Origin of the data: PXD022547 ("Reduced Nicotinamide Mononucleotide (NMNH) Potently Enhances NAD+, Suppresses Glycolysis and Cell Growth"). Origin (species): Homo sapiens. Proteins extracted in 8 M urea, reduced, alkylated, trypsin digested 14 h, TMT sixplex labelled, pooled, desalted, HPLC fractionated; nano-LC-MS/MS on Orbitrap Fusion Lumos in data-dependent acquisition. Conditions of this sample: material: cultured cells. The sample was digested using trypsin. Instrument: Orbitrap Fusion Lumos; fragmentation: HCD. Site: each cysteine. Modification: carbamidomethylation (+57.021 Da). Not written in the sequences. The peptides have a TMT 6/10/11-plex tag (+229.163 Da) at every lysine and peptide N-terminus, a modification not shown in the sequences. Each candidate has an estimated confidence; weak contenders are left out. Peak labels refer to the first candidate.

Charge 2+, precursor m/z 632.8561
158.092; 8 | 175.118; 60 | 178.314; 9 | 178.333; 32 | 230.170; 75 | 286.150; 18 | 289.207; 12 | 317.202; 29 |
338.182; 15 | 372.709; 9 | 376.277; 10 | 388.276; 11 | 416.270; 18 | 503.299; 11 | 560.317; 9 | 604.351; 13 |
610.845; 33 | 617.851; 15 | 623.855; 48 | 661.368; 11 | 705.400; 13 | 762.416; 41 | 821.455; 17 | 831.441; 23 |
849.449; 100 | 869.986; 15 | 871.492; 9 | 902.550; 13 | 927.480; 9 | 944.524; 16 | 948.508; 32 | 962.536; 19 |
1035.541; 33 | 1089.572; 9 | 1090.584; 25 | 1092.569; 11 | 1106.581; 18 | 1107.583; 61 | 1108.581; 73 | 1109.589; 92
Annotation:
| m/z | ion |
|---|---|
| 175.118 | y1 |
| 560.317 | y5 |
| 661.368 | y6 |
| 948.508 | y9 |
| 317.202 | b1 |
| 416.270 | b2 |
| 503.299 | b3 |
| 604.351 | b4 |
| 705.400 | b5 |
| 762.416 | b6 |
| 849.449 | b7 |
| 962.536 | b8 |
| 1090.584 | b9 |
| 158.092 | y1-NH3 |
| 286.150 | y2-NH3 |
| 372.709 | y7-H2O^2 |
| 831.441 | b7-H2O |
| 944.524 | b8-H2O |
| 289.207 | a1 |
| 388.276 | a2 |
| 821.455 | a7 |
| 623.855 | prec-H2O^2 |
| 230.170 | whole tag |
Candidates:
1) SVSTTGSLQR (99%)
Precursor mass error: -0.7 ppm
Share of listed intensity explained: 57%
Backbone bonds with an ion: 9 of 9
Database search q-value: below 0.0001
Protein: CLIP-associating protein 1 (CLASP1, Q7Z460)
Residues: 588-597
Observed mass: 1263.698 Da
Order not fixed by the main ion series: none